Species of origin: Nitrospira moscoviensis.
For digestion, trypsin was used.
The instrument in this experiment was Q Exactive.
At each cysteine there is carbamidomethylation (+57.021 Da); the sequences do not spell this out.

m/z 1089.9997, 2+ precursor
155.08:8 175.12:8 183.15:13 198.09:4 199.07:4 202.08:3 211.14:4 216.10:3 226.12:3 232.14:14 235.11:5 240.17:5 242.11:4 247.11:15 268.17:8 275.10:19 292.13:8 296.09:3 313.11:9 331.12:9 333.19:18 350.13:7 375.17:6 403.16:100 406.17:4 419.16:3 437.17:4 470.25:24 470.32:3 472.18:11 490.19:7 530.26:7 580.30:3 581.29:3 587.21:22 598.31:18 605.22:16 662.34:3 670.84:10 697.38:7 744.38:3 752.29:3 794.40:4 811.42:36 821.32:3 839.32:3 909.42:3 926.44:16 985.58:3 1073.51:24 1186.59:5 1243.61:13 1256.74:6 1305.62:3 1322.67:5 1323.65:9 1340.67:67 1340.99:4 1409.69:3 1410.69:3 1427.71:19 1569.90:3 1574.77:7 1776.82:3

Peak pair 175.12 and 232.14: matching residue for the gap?
gap=57.02; residue=glycine (G); residue mass=57.02

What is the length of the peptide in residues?
19 residues in total.

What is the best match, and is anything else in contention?
[Gln->pyro-Glu]-QYQSDFSPGLFDNVQHTGR - secure, 99%

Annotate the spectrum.
175.12 = y1 +R | 232.14 = y2 +G | 333.19 = y3 +T | 470.25 = y4 +H | 598.31 = y5 +Q | 697.38 = y6 +V | 811.42 = y7 +N | 926.44 = y8 +D | 1073.51 = y9 +F | 1186.59 = y10 +L | 1243.61 = y11 +G | 1340.67 = y12 +P | 670.84 = y12++ | 1427.71 = y13 +S | 1574.77 = y14 +F | 1776.82 = y16 +SD | 275.10 = b2 +[Gln->pyro-Glu]-QY | 403.16 = b3 +Q | 490.19 = b4 +S | 605.22 = b5 +D | 752.29 = b6 +F | 839.32 = b7 +S | 580.30 = y5-H2O | 581.29 = y5-NH3 | 794.40 = y7-NH3 | 909.42 = y8-NH3 | 1322.67 = y12-H2O | 1323.65 = y12-NH3 | 662.34 = y12-NH3++ | 1409.69 = y13-H2O | 1410.69 = y13-NH3 | 472.18 = b4-H2O | 587.21 = b5-H2O | 821.32 = b7-H2O | 247.11 = a2 | 375.17 = a3 | 155.08 = int PG | 198.09 = int QS-H2O | 216.10 = int QS | 235.11 = int FS | 242.11 = int SPG | 268.17 = int PGL | 292.13 = int YQ | 313.11 = int QSD-H2O | 331.12 = int QSD | 350.13 = int SDF | 437.17 = int SDFS | 530.26 = int PGLFD